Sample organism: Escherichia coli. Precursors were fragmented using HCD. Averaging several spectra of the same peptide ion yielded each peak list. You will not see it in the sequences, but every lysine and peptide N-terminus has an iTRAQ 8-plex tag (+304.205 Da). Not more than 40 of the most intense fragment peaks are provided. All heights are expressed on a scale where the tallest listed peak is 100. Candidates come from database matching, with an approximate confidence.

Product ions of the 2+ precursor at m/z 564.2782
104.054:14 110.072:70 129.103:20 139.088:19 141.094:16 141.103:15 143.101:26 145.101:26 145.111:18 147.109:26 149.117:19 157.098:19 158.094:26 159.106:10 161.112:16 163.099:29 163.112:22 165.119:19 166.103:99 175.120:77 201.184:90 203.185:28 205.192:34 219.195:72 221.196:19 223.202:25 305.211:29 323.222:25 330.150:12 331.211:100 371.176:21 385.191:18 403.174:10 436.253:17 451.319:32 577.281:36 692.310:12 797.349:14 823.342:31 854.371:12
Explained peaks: y1 +R = 175.120, y3 +GV = 331.211, y5 +MD = 577.281, y6 +N(deam) = 692.310, b1 +M = 436.253, b4 +N(deam)MD = 797.349, b5 +G = 854.371, y1-17 = 158.094, internal MDGV = 403.174, M immonium = 104.054, cleaved tag = 305.211
ID: MN(deam)MDGVR, 99%
Modifications: deamidation on N2; Chemical formula: C38[13C]7H78N13[15N]O15S2; Bond coverage: 5 of 6; Order not fixed by the main ion series: M3-D4